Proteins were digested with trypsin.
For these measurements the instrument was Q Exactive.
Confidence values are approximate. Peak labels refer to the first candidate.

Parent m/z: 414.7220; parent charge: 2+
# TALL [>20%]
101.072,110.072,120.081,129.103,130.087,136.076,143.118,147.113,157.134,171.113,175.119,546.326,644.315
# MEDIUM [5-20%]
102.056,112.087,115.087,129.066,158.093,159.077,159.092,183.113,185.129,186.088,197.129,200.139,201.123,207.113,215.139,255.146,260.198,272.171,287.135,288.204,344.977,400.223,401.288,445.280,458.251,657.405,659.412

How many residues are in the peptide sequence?
The peptide is 7 residues long.

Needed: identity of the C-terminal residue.
Arginine [R].

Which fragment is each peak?
175.119: y1 +R | 272.171: y2 +P | 458.251: y3 +W | 644.315: y5 +GE | 185.129: b2 +AL | 158.093: y1-NH3 | 255.146: y2-NH3 | 157.134: a2 | 102.056: immonium E | 112.087: immonium R-NH3 | 159.092: immonium W

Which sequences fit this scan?
1. ALGEWPR: almost certain

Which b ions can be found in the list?
b2.